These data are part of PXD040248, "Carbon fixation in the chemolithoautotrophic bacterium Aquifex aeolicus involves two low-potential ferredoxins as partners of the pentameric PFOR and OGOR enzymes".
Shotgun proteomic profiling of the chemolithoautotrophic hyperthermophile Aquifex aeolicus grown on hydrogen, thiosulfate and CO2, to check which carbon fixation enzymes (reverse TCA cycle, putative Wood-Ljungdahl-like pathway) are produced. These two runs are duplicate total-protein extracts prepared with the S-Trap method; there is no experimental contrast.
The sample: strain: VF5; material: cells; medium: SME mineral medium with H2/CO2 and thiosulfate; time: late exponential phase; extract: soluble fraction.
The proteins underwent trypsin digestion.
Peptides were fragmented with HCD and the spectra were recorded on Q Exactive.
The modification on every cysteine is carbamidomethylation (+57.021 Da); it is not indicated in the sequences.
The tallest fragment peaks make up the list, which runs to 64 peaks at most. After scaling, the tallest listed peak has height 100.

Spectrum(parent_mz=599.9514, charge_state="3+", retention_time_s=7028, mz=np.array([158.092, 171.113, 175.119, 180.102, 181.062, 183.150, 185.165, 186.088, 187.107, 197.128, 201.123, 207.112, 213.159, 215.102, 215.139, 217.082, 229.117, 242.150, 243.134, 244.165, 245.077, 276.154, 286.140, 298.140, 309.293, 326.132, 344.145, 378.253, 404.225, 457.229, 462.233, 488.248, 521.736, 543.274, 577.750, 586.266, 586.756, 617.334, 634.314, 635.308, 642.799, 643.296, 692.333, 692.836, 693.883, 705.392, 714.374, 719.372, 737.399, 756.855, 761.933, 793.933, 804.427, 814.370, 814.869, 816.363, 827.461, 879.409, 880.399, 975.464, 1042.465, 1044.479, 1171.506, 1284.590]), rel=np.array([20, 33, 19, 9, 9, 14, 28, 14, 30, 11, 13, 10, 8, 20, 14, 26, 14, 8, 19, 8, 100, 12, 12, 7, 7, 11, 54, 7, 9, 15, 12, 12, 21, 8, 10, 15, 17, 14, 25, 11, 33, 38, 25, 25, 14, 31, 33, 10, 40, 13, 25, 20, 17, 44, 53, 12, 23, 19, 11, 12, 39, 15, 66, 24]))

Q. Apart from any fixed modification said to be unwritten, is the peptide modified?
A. None to report.

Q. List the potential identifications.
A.
* GIDEVIEYCKEWEK (high)

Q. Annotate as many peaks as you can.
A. b2 = 171.113 | y2 = 276.154 | b3 = 286.140 | DEV-18 internal = 326.132 | DEV internal = 344.145 | IDEV internal = 457.229 | y3 = 462.233 | y7^2+ = 521.736 | y9^2+ = 642.799 | y9^2+ M+1 = 643.296 | y10^2+ = 692.333 | y10^2+ M+1 = 692.836 | y5 = 719.372 | y11^2+ = 756.855 | y12^2+ = 814.370 | y12^2+ M+1 = 814.869 | y6 = 879.409 | y7 = 1042.465 | y8 = 1171.506 | y9 = 1284.590